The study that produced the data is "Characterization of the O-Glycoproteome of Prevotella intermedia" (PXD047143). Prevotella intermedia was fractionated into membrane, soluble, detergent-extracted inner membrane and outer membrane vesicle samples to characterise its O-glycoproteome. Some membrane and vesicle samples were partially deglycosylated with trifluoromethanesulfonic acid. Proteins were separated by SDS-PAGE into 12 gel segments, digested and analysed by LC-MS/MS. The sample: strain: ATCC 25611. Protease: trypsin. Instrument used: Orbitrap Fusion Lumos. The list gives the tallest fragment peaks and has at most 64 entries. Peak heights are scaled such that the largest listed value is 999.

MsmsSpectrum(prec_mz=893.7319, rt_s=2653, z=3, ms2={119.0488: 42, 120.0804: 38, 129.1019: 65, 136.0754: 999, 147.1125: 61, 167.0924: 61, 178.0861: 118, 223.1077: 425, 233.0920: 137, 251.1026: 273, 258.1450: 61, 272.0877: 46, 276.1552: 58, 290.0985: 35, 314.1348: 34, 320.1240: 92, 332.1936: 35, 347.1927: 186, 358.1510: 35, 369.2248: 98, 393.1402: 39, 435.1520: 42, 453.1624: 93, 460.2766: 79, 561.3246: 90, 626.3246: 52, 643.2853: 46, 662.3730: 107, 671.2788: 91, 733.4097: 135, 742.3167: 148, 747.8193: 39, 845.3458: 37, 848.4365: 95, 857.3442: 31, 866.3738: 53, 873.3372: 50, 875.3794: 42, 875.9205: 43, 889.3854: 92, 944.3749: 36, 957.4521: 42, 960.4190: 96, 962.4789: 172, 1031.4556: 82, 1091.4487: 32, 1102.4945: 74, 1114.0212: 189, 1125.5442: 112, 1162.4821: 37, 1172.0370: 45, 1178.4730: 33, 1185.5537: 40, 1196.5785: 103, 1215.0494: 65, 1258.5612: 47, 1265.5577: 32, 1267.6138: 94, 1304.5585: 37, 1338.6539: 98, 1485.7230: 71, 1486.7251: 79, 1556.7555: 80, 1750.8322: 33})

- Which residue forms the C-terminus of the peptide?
  Lysine, i.e. K.

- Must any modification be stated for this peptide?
  Yes, the peptide has carbamidomethylation on H9.

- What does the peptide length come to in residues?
  Its length is 24 residues.

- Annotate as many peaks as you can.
  147.1125 is y(1) +K, 276.1552 is y(2) +E, 347.1927 is y(3) +A, 460.2766 is y(4) +I, 561.3246 is y(5) +T, 662.3730 is y(6) +T, 733.4097 is y(7) +A, 848.4365 is y(8) +D, 962.4789 is y(9) +N, 1125.5442 is y(10) +Y, 1196.5785 is y(11) +A, 1267.6138 is y(12) +A, 1338.6539 is y(13) +A, 1485.7230 is y(14) +F, 1556.7555 is y(15) +A, 1750.8322 is y(16) +H[+57.0215], 875.9205 is y(16)++, 957.4521 is y(17)++ +Y, 1114.0212 is y(20)++ +PSE, 1215.0494 is y(22)++ +SD, 1258.5612 is y(23)++ +S, 251.1026 is b(2) +YS, 453.1624 is b(4) +SD, 671.2788 is b(11)++, 742.3167 is b(13)++ +AA, 129.1019 is y(1)-H2O, 258.1450 is y(2)-H2O, 233.0920 is b(2)-H2O, 320.1240 is b(3)-H2O, 435.1520 is b(4)-H2O, 223.1077 is a(2), 272.0877 is SSD-H2O internal, 290.0985 is SSD internal, 314.1348 is PSE internal, 358.1510 is YH[+57.0215] internal, 393.1402 is YND internal, 120.0804 is immonium F, 136.0754 is immonium Y, 1486.7251 is y(14) M+1

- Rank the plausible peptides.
  YSSDPSEYH[+57.0215]AFAAAYNDATTIAEK
ID confidence: 90%